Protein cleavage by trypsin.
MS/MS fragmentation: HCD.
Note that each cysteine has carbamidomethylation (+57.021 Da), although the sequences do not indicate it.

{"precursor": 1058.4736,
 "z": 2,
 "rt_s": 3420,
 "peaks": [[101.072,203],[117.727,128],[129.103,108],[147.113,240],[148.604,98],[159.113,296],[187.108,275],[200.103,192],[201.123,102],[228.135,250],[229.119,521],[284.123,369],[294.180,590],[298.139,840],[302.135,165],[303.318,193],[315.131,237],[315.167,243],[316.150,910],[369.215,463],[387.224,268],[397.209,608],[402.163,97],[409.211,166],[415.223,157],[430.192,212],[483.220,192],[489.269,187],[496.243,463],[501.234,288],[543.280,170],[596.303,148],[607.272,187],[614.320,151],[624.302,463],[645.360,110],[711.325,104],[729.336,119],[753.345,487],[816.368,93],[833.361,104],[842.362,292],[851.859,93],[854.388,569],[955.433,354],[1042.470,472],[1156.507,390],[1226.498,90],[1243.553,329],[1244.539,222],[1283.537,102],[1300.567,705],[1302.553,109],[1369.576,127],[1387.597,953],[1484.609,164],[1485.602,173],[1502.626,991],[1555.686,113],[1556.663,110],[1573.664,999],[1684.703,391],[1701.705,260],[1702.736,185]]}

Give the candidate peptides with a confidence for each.
IDSVQADSGSNSTTEQSDFK [0.99]

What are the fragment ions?
ion	m/z
y15	1573.66
y14	1502.63
y13	1387.60
b3	316.15
b3-H2O	298.14
y12	1300.57
b4-H2O	397.21
y2	294.18
y7	854.39
b2	229.12
y6	753.35
y9	1042.47
y5	624.30
y4	496.24
y16-NH3	1684.70
y10	1156.51
DSV-H2O internal	284.12
y8	955.43
y11	1243.55
SV-CO internal	159.11
y16-H2O(2+)	842.36
SV internal	187.11
a4	387.22
y16	1701.71
VQ internal	228.14
SVQ internal	315.17
y1	147.11
QAD internal	315.13
b13-H2O	1244.54
DSVQ internal	430.19
immonium Q	101.07
QA internal	200.10
y5-NH3	607.27
y14-NH3	1485.60
b5	543.28
y3	409.21
DSV internal	302.14
y14-H2O	1484.61
b4	415.22
b6	614.32
b6-H2O	596.30
y13-H2O	1369.58
b7	729.34
y15-NH3	1556.66
y1-H2O	129.10
b7-H2O	711.33
a2	201.12
y12-NH3	1283.54
QADS internal	402.16
b8	816.37
y11-NH3	1226.50

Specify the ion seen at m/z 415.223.
It is b4 at m/z 415.223: the first 4 residues (IDSV), charge 1+.